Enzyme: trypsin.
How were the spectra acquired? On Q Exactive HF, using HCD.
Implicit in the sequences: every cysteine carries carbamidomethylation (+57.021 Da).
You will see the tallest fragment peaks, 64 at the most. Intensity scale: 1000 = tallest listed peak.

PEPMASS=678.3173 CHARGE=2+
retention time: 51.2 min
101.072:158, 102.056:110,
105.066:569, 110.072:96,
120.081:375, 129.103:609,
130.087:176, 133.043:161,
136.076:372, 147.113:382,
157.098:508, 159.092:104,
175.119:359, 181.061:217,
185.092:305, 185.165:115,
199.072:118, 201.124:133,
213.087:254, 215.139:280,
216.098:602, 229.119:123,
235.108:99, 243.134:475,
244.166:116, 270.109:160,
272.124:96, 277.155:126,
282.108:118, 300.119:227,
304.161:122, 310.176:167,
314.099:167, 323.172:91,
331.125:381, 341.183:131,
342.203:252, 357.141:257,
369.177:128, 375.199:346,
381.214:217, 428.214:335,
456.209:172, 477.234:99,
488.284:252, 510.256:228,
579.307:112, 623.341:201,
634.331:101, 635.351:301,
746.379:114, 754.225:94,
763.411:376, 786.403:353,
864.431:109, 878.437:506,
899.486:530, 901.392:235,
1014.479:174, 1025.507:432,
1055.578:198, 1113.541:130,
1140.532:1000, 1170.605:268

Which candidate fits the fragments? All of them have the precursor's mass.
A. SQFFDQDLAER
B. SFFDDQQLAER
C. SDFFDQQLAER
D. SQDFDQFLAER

(D)
Matching the b and y ions to the spectrum gives 6 for A, 5 for B, 4 for C and 11 for D.

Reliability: 0.99
Matched peaks:
y9 1140.532
b2 216.098
y7 878.437
y8 1025.507
b3 331.125
y6 763.411
immonium F 120.081
y1 175.119
y3 375.199
y5 635.351
y4 488.284
b3-NH3 314.099
immonium Q 101.072
y2 304.161
b2-NH3 199.072
y6-NH3 746.379
immonium E 102.056